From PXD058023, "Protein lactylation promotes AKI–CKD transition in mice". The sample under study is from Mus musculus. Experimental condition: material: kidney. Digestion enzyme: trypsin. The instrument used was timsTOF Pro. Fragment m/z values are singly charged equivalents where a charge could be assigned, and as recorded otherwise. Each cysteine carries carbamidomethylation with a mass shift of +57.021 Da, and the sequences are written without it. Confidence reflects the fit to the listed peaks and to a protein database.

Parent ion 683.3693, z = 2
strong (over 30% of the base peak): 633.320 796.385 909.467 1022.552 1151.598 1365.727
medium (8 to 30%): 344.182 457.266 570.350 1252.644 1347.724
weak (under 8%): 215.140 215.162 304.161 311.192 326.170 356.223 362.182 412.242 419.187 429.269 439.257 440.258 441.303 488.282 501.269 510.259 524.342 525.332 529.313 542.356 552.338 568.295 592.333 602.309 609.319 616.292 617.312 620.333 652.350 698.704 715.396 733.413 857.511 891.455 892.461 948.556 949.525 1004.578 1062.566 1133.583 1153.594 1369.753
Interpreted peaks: 304.161 = y2 +ER | 419.187 = y3 +D | 633.320 = y4 +K[+86.0368] | 796.385 = y5 +Y | 909.467 = y6 +L | 1022.552 = y7 +L | 1151.598 = y8 +E | 1252.644 = y9 +T | 215.140 = b2 +IT | 344.182 = b3 +E | 457.266 = b4 +L | 570.350 = b5 +L | 733.413 = b6 +Y | 1062.566 = b8 +K[+86.0368]D | 616.292 = y4-NH3 | 891.455 = y6-H2O | 1133.583 = y8-H2O | 326.170 = b3-H2O | 439.257 = b4-H2O | 552.338 = b5-H2O | 715.396 = b6-H2O | 429.269 = a4 | 542.356 = a5 | 1365.727 = precursor
Rank 1: ITELLYK[+86.0368]DER
Estimated probability: 0.90
Alternative assignments: n/a
Monoisotopic mass: 1364.7187 Da
Mass error: +3.9 ppm
Bonds covered: 8 of 9
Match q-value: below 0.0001
Protein: Leucine-rich PPR motif-containing protein, mitochondrial (Lrpprc, Q6PB66)
Position in protein: 559-568
Measured neutral mass: 1364.724 Da